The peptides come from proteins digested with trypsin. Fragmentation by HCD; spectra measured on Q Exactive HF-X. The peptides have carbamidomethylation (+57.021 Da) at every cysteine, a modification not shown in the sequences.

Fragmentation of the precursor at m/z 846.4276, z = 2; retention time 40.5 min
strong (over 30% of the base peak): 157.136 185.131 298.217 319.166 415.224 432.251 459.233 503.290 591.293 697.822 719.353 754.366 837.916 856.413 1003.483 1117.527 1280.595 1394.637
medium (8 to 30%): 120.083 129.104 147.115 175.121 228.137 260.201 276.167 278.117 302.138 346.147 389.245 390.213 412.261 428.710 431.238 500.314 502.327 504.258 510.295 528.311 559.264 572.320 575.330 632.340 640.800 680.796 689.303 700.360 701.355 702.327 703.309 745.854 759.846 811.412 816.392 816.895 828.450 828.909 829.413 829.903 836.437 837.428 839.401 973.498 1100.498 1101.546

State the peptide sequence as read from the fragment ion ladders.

With m/z 846.4276 and charge 2+, the precursor has a neutral mass of 1690.841 Da.

With water plus a proton (19.018) as the starting point, the y ladder from the C-terminus reads:
y1 175.121: +156.103 = R
y2 276.167: +101.046 = T
y3 390.213: +114.046 = N
y4 504.258: +114.045 = N
y5 591.293: +87.035 = S
y6 719.353: +128.060 = Q
y7 856.413: +137.060 = H
y8 1003.483: +147.070 = F
y9 1117.527: +114.044 = N
y10 1280.595: +163.068 = Y
y11 1394.637: +114.042 = N
Spacing between the final y ion and MH+: 297.21 = unidentified residues

In the b series, reading runs from the N-terminus and begins at a proton (1.007):
b2 185.131: +184.124 = possibly A + L/I (order not shown)
b3 298.217: +113.086 = L/I
b4 412.261: +114.044 = N
b5 575.330: +163.069 = Y
b7 836.437: +261.107 = possibly F + N (order not shown)
b8 973.498: +137.061 = H

What the steps support is <gap 184.124>LNYNFHQSNNTR; they leave the rest open. Read L as L or I.

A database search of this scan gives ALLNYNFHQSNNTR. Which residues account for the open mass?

184.124 Da is AL, whose residues add up to 184.121.
Total: 1690.818 Da calculated, 1690.841 Da from the precursor.

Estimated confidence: confident, 99%
Assignments:
y7	856.413
b2	185.131
parent-NH3++	837.916
y6	719.353
y5	591.293
y9	1117.527
y12++	754.366
a2	157.136
y8	1003.483
y11++	697.822
y11	1394.637
y10	1280.595
b3	298.217
int. LN	228.137
y10++	640.800
b4	412.261
y1	175.121
y12-NH3++	745.854
parent-H2O++	837.428
y4	504.258
y2	276.167
b5	575.330
int. NY	278.117
y11-NH3++	689.303
b8	973.498
y9++	559.264
y3	390.213
y6-NH3	702.327
b7	836.437
y9-NH3	1100.498
y7++	428.710
imm F	120.083